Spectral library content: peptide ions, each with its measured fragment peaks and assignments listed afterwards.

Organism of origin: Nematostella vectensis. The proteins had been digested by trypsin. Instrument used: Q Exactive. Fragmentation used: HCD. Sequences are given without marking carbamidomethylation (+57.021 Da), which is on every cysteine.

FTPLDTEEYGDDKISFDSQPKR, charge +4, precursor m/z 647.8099
183.15[88.4%] "PL-CO internal"
186.09[17.4%]
201.12[20.1%] "IS internal"
203.10[19.7%] "TE-CO internal"
211.14[34.5%] "PL internal"
212.10[10.7%]
216.10[11.3%] "SQ internal"
221.13[83.8%] "a2+"
226.12[12.5%] "QP internal"
231.10[33.2%] "TE internal"
244.13[11.0%] "y6+++"
249.12[48.3%] "b2+"
303.21[19.2%] "y2+"
308.18[36.7%] "y5++"
326.17[40.4%] "PLD internal"
328.11[13.0%]
341.14[11.0%]
400.27[61.2%] "y3+"
440.90[17.6%] "y11+++"
475.17[11.5%] "DTEE internal"
482.75[17.7%] "y8++"
539.29[16.4%] "y9++"
552.61[15.2%] "y14+++"
581.53[11.8%]
585.78[100.0%] "y20++++"
586.03[94.8%] "y20++++ isotope"
598.31[12.3%]
603.34[16.5%] "y10++"
615.36[32.7%] "y5+"
619.29[62.5%]
660.85[17.4%] "y11++"
672.32[13.3%] "y17+++"
685.30[25.7%] "PLDTEE internal"
686.31[11.4%]
710.66[31.6%] "y18+++"
718.38[22.2%]
730.39[19.0%] "y6+"
746.87[43.3%] "y13++"
747.37[43.8%]
748.35[32.8%] "y19+++"
761.38[24.6%]
774.70[10.9%]
780.71[42.9%] "y20+++"
781.04[68.1%] "y20+++ isotope"
789.35[18.8%]
790.36[12.8%]
815.43[11.2%]
828.41[49.4%] "y14++"
841.46[18.6%]
858.42[36.2%]
877.46[18.9%] "y7+"
879.47[25.1%]
883.92[11.6%] "y15-H2O++"
892.93[32.8%] "y15++"
894.42[13.7%]
957.45[22.4%] "y16++"
964.48[69.1%] "y8+"
1007.97[26.6%] "y17++"
1046.50[15.3%]
1065.49[47.3%] "y18++"
1077.57[22.8%] "y9+"
1122.02[24.4%] "y19++"
1122.53[15.1%]
1135.44[14.7%]
Reliability: confident

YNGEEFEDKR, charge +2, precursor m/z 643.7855
91.05[1.8%]
102.06[4.6%] "imm(E)"
110.07[1.8%]
112.16[1.7%]
119.05[2.9%]
120.08[3.6%] "imm(F)"
129.10[9.8%]
136.08[100.0%] "imm(Y)"
140.05[7.5%]
147.04[4.1%]
147.11[4.2%]
172.07[5.1%] "NG internal"
175.12[20.5%] "y1+"
181.10[5.2%]
187.07[4.5%] "GE internal"
230.08[1.6%]
233.09[20.9%]
250.12[10.0%] "a2+"
261.09[13.3%] "b2-NH3+"
266.08[7.1%]
278.11[25.0%] "b2+"
282.14[1.9%]
284.09[6.2%]
301.11[1.6%] "NGE internal"
303.21[66.7%] "y2+"
316.11[3.3%] "GEE internal"
318.11[3.8%] "b3-NH3+"
335.14[8.7%] "b3+"
403.20[3.1%] "y6-H2O++"
418.24[7.9%] "y3+"
419.16[7.4%]
430.15[1.5%] "NGEE internal"
444.24[4.5%]
447.15[4.7%] "b4-NH3+"
464.18[3.5%] "b4+"
469.24[3.6%]
505.23[20.5%] "y8++"
544.74[9.9%]
547.28[10.5%] "y4+"
553.74[7.5%] "y9-NH3++"
562.25[21.7%] "y9++"
567.74[4.7%]
572.30[1.6%]
617.75[1.5%]
625.33[7.0%]
626.25[5.6%]
626.35[1.7%]
626.76[4.0%]
634.78[8.0%] "precursor-H2O++"
635.27[24.0%] "precursor-NH3++"
694.35[22.7%] "y5+"
713.39[1.6%]
756.38[1.6%]
779.84[3.3%]
805.38[4.3%] "y6-H2O+"
823.39[25.2%] "y6+"
952.43[8.3%] "y7+"
984.34[1.5%]
992.45[1.5%]
1009.46[43.4%] "y8+"
1088.46[3.5%]
1106.46[1.9%]
1123.51[6.0%] "y9+"
1134.47[5.4%]
Reliability: confident

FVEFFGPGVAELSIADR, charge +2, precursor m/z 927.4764
129.10[8.8%]
131.63[5.1%]
136.08[6.6%]
147.11[6.2%]
159.09[5.9%]
175.12[18.2%] "y1+"
219.15[48.0%] "a2+"
227.10[4.1%]
229.12[6.9%] "VE internal"
231.11[5.0%]
247.14[51.4%] "b2+"
249.12[8.8%] "EF-CO internal"
254.15[4.0%] "PGV internal"
255.15[5.4%]
258.14[3.8%]
267.15[6.6%] "FF-CO internal"
272.18[7.8%]
277.12[14.3%] "EF internal"
283.18[5.1%]
290.14[4.9%] "y2+"
295.14[9.6%] "FF internal"
321.19[5.0%]
326.17[6.0%]
349.19[6.4%]
352.17[4.6%] "FFG internal"
361.18[10.8%] "y3+"
376.19[48.1%] "b3+"
406.17[7.5%] "EFF-H2O internal"
424.18[9.5%] "EFF internal"
442.22[4.3%]
463.20[4.5%]
474.27[4.1%] "y4+"
478.23[8.6%]
495.26[8.8%]
523.26[18.8%] "b4+"
561.30[14.2%] "y5+"
564.31[9.6%] "y11++"
584.38[9.8%]
592.82[6.5%] "y12++"
674.39[13.2%]
675.38[4.4%]
736.36[4.3%]
773.45[4.2%]
803.43[9.9%] "y7+"
874.46[44.9%] "y8+"
881.42[4.8%] "b8+"
918.47[4.1%] "precursor-H2O++"
962.47[4.1%] "b9-H2O+"
964.45[5.7%]
973.53[5.5%] "y9+"
980.52[6.7%]
1030.55[8.7%] "y10+"
1037.56[4.0%]
1072.60[7.2%]
1077.52[5.2%]
1095.51[9.9%]
1127.60[65.3%] "y11+"
1145.60[4.6%]
1184.63[100.0%] "y12+"
1203.58[4.6%]
1331.69[39.8%] "y13+"
1478.76[10.8%] "y14+"
1479.76[11.5%] "y14+ isotope"
1607.81[5.6%] "y15+"
Reliability: confident

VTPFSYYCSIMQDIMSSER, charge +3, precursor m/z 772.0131
159.09[13.5%]
169.67[8.5%]
173.13[19.8%] "a2+"
175.12[50.0%] "y1+"
183.40[9.0%]
186.09[12.7%]
187.14[11.2%]
201.12[45.7%] "b2+"
213.16[9.2%]
214.12[8.0%]
217.13[33.7%] "PF-CO internal"
232.07[13.2%]
242.15[12.0%]
244.09[19.6%] "QD internal"
245.13[11.2%] "PF internal"
254.10[11.5%]
304.16[10.5%] "y2+"
314.15[14.1%] "PFS-H2O internal"
332.16[17.5%] "PFS internal"
373.21[17.6%]
375.13[12.0%] "MQD internal"
391.19[14.6%] "y3+"
408.18[10.2%]
474.21[19.1%] "y8-H2O++"
478.22[81.1%] "y4+"
562.26[9.2%]
577.31[14.9%]
581.81[14.6%]
609.26[100.0%] "y5+"
649.86[10.2%]
667.39[19.5%]
677.33[11.8%] "b6-H2O+"
684.43[9.9%]
688.90[21.0%]
689.41[71.6%]
695.34[31.4%] "b6+"
722.35[56.0%] "y6+"
837.37[94.9%] "y7+"
850.47[10.1%]
928.44[11.3%]
965.43[78.1%] "y8+"
1018.43[12.0%] "b8+"
1019.47[43.4%]
1096.48[76.1%] "y9+"
1407.69[12.9%]
1696.64[10.6%]
1882.93[12.1%]
Reliability: confident

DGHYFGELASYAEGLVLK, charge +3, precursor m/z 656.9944
136.08[100.0%] "imm(Y)"
147.11[29.7%] "y1+"
155.08[7.5%]
157.13[6.9%]
159.08[7.8%]
159.09[20.0%]
165.10[33.8%]
173.13[8.2%]
175.12[10.9%]
185.13[9.2%]
185.16[9.9%]
187.14[12.0%]
197.13[10.7%]
201.12[33.1%]
207.11[6.7%]
223.11[23.5%]
226.12[6.8%]
228.13[12.8%]
229.12[31.2%]
233.13[24.1%]
240.10[7.1%] "AEG-H2O internal"
249.16[7.3%]
256.17[9.7%]
258.11[32.8%] "AEG internal"
259.11[19.7%]
261.12[9.2%]
276.13[19.8%]
294.18[11.3%]
298.14[9.1%]
300.16[8.1%] "GEL internal"
310.11[7.7%] "b3+"
328.16[21.0%]
357.17[27.2%]
408.23[7.7%]
426.20[8.2%]
444.21[8.4%]
470.26[21.4%]
473.18[8.2%] "b4+"
529.37[26.6%] "y5+"
534.25[7.7%]
620.24[9.0%] "b5+"
638.35[7.0%] "y12-NH3++"
650.34[7.1%]
654.36[8.0%]
697.35[7.3%]
701.33[6.6%]
723.35[21.2%]
729.45[62.7%] "y7+"
740.90[7.1%]
743.36[7.9%]
773.39[6.7%]
803.44[19.8%]
806.31[61.3%] "b7+"
822.41[8.9%]
857.49[8.5%]
892.51[12.0%] "y8+"
919.39[34.7%] "b8+"
979.54[36.4%] "y9+"
990.42[6.9%] "b9+"
1036.52[21.4%]
1037.53[23.4%]
1051.52[9.4%]
1059.46[8.9%] "b10-H2O+"
1198.59[8.1%]
Reliability: confident